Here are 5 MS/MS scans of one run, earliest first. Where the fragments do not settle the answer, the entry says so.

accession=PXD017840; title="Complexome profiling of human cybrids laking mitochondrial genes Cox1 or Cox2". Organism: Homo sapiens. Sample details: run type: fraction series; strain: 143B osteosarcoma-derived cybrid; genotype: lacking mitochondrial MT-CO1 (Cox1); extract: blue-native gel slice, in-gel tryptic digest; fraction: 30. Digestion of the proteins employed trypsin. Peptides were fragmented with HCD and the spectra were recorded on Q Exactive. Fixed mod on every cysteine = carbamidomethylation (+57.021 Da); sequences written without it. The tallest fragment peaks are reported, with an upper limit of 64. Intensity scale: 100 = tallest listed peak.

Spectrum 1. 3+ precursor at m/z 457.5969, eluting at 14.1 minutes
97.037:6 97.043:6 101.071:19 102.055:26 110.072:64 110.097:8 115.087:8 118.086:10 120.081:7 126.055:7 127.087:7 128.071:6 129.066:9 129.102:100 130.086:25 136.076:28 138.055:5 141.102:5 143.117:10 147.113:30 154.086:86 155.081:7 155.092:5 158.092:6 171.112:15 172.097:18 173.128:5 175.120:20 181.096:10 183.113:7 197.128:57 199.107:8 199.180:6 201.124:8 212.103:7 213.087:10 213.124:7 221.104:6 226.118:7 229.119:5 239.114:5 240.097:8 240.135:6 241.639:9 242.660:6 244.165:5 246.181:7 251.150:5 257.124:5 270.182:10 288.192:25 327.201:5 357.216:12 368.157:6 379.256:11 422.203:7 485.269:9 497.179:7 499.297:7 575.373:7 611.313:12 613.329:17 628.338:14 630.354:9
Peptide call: KRVDELQQQVK
Reliability: almost certain
Formula: C58H103N19O19
Calculated monoisotopic mass: 1369.7678 Da
Error: +0.8 ppm
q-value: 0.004
Ion assignments:
129.102	y1-H2O
147.113	y1
102.055	E immonium
130.086	y1-NH3
101.071	Q immonium
613.329	y5-NH3
628.338	b5
611.313	b5-NH3
357.216	y3-NH3
485.269	y4-NH3
630.354	y5
241.639	b4-NH3^2
246.181	y2
499.297	b4

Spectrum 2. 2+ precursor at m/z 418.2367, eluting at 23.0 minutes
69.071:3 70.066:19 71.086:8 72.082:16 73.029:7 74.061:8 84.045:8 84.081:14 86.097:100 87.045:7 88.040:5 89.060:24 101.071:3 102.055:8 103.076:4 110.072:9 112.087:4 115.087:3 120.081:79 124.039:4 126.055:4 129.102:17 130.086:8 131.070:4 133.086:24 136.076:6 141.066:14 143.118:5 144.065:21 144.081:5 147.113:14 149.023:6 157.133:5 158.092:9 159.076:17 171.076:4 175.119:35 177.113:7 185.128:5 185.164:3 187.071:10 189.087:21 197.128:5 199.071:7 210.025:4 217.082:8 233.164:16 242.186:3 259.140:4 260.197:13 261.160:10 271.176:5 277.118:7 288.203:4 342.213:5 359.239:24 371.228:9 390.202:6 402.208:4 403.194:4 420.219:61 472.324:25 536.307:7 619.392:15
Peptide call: DTFIALR
Reliability: highly likely
Formula: C38H62N10O11
Calculated monoisotopic mass: 834.4600 Da
Error: -1.3 ppm
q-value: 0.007
Ion assignments:
86.097	L/I immonium
120.081	F immonium
175.119	y1
472.324	y4
359.239	y3
189.087	a2
233.164	int. FI-CO
619.392	y5
261.160	int. FI
158.092	y1-NH3
217.082	b2
74.061	T immonium
199.071	b2-H2O
271.176	y2-NH3
342.213	y3-NH3
157.133	int. IA-CO
185.128	int. IA
88.040	a1
112.087	R-NH3 immonium
288.203	y2

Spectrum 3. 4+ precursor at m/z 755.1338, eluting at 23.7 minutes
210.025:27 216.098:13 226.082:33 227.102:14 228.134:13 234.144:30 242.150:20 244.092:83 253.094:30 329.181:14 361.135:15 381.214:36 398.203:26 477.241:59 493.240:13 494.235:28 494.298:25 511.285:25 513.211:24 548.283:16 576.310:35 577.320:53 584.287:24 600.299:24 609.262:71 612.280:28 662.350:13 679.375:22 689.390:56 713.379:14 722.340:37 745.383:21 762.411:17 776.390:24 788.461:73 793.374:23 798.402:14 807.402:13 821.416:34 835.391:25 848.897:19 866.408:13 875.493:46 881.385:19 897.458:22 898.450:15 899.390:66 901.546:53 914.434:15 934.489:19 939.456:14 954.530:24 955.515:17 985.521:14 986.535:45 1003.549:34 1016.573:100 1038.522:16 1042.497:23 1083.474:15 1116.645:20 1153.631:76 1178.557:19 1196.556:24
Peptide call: unassigned

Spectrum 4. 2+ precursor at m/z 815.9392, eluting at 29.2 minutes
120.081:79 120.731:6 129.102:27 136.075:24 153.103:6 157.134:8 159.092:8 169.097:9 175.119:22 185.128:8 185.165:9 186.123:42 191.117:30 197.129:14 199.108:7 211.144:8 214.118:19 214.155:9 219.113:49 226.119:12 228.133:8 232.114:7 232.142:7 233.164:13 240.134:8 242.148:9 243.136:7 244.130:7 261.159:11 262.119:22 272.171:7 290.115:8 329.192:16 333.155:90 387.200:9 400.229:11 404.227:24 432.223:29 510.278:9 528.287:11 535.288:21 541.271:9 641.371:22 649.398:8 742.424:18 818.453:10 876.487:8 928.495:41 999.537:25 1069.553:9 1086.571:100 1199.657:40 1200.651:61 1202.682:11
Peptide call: AFNVISAWTLQAGPR
Reliability: almost certain
Formula: C75H115N21O20
Calculated monoisotopic mass: 1629.8627 Da
Error: +0.7 ppm
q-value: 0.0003
Ion assignments:
1086.571	y10
333.155	b3
120.081	F immonium
219.113	b2
186.123	int. NV-CO
928.495	y8
1199.657	y11
191.117	a2
432.223	b4
999.537	y9
404.227	a4
262.119	int. FN
175.119	y1
641.371	y6
214.118	int. NV
742.424	y7
329.192	y3
226.119	int. AGP
400.229	y4
528.287	y5
242.148	int. LQ
214.155	int. LQ-CO
159.092	W immonium
272.171	y2

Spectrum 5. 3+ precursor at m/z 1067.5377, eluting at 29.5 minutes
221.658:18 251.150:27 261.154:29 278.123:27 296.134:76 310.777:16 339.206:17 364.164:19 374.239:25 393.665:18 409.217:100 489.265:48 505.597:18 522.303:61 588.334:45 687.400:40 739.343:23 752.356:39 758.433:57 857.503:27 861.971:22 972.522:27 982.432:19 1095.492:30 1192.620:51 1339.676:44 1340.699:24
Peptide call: SAHLLPEHIFDGEGLASSFGYDVAVVDLNK
Reliability: highly likely
Formula: C145H218N36O46
Calculated monoisotopic mass: 3199.5826 Da
Error: +2.7 ppm
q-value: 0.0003
Ion assignments:
409.217	b4
296.134	b3
522.303	b5
758.433	y7
1192.620	y11
489.265	y4
588.334	y5
1339.676	y12
687.400	y6
752.356	b14^2
261.154	y2
972.522	y9
251.150	int. HL
857.503	y8
278.123	b3-H2O
374.239	y3